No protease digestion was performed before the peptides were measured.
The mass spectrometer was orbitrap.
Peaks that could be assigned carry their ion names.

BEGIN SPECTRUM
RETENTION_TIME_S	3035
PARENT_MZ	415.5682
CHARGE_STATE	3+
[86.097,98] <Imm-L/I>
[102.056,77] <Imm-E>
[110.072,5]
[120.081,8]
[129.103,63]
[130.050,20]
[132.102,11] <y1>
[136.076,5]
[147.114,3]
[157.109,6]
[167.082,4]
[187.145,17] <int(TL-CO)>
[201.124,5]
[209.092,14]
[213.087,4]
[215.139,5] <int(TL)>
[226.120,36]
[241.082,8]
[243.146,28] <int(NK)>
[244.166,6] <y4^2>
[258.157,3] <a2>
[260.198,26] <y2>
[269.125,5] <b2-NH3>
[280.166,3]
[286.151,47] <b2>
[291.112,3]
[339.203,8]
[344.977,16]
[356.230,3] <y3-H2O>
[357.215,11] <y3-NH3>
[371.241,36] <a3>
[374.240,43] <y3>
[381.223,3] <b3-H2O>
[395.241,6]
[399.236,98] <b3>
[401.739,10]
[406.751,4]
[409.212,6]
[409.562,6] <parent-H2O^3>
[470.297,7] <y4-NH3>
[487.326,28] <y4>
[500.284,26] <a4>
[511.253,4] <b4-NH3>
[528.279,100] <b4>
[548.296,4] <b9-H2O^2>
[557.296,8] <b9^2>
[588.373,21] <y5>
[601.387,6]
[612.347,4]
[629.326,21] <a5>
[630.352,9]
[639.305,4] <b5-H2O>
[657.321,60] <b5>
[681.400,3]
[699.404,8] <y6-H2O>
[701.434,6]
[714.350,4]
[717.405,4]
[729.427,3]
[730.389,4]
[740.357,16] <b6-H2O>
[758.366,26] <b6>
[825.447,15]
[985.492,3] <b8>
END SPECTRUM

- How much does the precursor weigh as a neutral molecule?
  The neutral mass is 1243.683 Da, from (m/z − 1.00728) × 3.

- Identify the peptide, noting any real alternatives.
  RELEETLNKI - 99%

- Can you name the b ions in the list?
  b2, b3, b4, b5, b6, b8 and b9.

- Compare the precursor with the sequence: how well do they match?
  Compared with the calculated m/z (415.5663), the error amounts to +4.5 ppm.

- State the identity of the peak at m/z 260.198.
  The signal at m/z 260.198 is annotated y2: the last 2 residues (KI), charge 1+.